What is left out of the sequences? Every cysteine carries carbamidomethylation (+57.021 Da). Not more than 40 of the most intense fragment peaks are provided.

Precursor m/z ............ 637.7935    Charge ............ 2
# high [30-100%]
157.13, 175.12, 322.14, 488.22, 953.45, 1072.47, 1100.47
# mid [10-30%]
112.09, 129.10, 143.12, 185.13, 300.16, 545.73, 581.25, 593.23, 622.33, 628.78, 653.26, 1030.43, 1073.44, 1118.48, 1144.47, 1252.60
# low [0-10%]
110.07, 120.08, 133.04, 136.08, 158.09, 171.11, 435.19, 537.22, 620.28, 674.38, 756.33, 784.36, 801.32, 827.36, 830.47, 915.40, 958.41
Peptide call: LADMAEYVGQR plus a sodium ion in place of a proton (+21.982 Da), site not determined - 0.90
Annotated peaks: [(175.12, "y(1)"), (953.45, "y(8)"), (322.14, "b(3)"), (1100.47, "b(10)"), (157.13, "a(2)"), (1072.47, "a(10)"), (628.78, "p-H2O 2+"), (1144.47, "y(10)-NH3"), (1073.44, "y(9)-NH3"), (622.33, "y(5)"), (545.73, "y(9) 2+"), (653.26, "b(6)"), (185.13, "b(2)"), (112.09, "R-NH3 immonium"), (581.25, "y(10) 2+"), (537.22, "y(9)-NH3 2+"), (136.08, "Y immonium"), (915.40, "b(8)"), (158.09, "y(1)-NH3")]

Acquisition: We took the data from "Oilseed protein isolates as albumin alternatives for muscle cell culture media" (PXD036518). The sample: organism: Brassica napus; material: rapeseed protein isolate; extract: alkaline extraction, acid precipitation, soluble at pH 7.2, ultrafiltration 3 kDa. The sample was digested using trypsin. Fragmentation: HCD; instrument: Orbitrap Exploris 480.